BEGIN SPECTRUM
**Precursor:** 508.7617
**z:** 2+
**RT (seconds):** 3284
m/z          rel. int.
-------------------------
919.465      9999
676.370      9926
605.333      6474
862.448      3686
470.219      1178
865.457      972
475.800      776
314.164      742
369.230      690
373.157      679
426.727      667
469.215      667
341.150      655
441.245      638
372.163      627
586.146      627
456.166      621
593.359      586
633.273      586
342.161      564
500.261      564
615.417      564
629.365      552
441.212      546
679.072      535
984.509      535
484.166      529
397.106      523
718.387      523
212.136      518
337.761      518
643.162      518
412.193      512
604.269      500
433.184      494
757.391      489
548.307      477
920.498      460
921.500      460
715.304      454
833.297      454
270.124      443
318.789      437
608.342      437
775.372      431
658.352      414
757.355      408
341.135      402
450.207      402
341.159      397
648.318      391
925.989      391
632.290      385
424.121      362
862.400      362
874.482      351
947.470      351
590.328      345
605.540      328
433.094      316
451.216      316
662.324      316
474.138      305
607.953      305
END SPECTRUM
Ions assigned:
| m/z | ion |
|---|---|
| 548.307 | y4 |
| 605.333 | y5 |
| 676.370 | y6 |
| 862.448 | y7 |
| 919.465 | y8 |
| 341.159 | b3 |
| 412.193 | b4 |
| 469.215 | b5 |
| 372.163 | int(GWAG) |
Peptide: PGWAGYLPR
Posterior probability: 99%
Could also be: none
Mods: none | Elemental formula: C49H69N13O11 | Monoisotopic mass: 1015.5240 Da | Mass error: -14.8 ppm | Share of listed intensity explained: 54% | Bonds covered: 5 of 8 | Stretches of unproven order: Y6-R9

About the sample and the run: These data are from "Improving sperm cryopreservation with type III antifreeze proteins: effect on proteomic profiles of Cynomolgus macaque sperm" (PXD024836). The peptides come from proteins digested with trypsin. The instrument was timsTOF Pro.